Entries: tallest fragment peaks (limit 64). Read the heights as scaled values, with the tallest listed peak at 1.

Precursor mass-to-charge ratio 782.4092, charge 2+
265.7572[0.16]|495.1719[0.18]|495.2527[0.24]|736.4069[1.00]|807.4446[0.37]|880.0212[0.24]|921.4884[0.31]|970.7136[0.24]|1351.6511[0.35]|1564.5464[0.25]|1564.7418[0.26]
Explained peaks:
736.41  y7+
807.44  y8+ +A
921.49  y9+ +N
1351.65  y13+
Peptide: VLDSEVNAPHGIQGK
Confidence: 90%
Runners-up: nothing close
Calculated monoisotopic mass: 1562.8053 Da
Share of listed intensity explained: 56%
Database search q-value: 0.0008
Taxon: Spironucleus salmonicida
Order not shown by the fragments: V1-L2, D3-V6, P9-K15

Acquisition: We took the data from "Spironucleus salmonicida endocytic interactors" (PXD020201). This one is from Spironucleus salmonicida. Sample conditions: extract: native anti-HA co-immunoprecipitation eluate. Digestion enzyme: trypsin. Instrument = Orbitrap Fusion Lumos.